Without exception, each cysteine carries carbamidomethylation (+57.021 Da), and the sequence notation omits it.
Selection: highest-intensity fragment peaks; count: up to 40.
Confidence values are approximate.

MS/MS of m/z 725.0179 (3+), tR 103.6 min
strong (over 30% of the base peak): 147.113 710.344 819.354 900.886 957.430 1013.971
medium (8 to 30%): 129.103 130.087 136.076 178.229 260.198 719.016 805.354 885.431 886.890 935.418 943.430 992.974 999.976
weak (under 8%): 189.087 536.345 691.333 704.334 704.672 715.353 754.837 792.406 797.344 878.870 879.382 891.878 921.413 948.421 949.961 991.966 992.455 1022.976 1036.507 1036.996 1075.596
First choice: TSSQWVFGPAYFVEYLIK + a calcium ion in place of two protons (+37.947 Da) (site open) - 40%
Labelled peaks: 129.10 [y1-18] | 130.09 [y1-17] | 136.08 [Imm-Y] | 147.11 [y1] | 189.09 [b2] | 260.20 [y2] | 536.35 [y4] | 691.33 [y17(3+)] | 719.02 [precursor-18(3+)] | 792.41 [y13(2+)] | 819.35 [b7-17] | 885.43 [y14(2+)] | 992.97 [y16(2+)] | 1036.51 [y17(2+)]

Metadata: The enzyme used for digestion was trypsin. Instrument and fragmentation method: Orbitrap Fusion Lumos, HCD.